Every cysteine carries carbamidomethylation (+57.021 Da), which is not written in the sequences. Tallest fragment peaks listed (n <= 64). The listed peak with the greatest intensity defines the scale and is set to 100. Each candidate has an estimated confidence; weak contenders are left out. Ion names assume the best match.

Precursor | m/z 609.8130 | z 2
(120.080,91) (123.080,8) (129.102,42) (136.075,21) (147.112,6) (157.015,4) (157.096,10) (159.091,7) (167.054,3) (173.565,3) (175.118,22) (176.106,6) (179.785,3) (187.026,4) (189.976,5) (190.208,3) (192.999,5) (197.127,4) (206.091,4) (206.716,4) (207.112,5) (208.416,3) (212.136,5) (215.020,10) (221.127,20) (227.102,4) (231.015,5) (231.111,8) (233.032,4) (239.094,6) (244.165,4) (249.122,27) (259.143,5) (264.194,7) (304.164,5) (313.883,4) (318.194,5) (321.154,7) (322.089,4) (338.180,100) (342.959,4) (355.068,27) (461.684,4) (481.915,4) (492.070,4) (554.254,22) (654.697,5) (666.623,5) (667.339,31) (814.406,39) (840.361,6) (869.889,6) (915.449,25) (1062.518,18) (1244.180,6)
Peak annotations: y1 175.118 | y2 338.180 | y4 554.254 | y5 667.339 | y6 814.406 | y7 915.449 | y8 1062.518 | b2 157.096 | b3 304.164 | y2-NH3 321.154 | a2 129.102 | internal FT-CO 221.127 | internal FT-H2O 231.111 | internal FT 249.122 | immonium F 120.080 | immonium Y 136.075
Putative IDs:
1. GVFTFLTDYR, probability 99%
PTMs: none
Elemental formula: C58H83N13O16
Monoisotopic mass: 1217.6081 Da
Error: +2.8 ppm
Intensity explained: 70%
Bond coverage: 7 of 9
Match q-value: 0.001
Protein: Dolichyl-diphosphooligosaccharide--protein glycosyltransferase subunit WBP1 (WBP1, P33767)
Organism: Saccharomyces cerevisiae
Observed mass: 1217.611 Da

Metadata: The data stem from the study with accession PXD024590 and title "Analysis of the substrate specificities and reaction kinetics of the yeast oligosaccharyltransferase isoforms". Species: Saccharomyces cerevisiae. The sample: strain: BY4742 derivative; material: purified oligosaccharyltransferase complex; genotype: OST3 complex only (ost6 deletion, OST3 overexpression, OST4-1D4 tag); extract: tryptic peptides, EndoH deglycosylated. Digestion protease: trypsin. How were the spectra acquired? On Q Exactive, using HCD.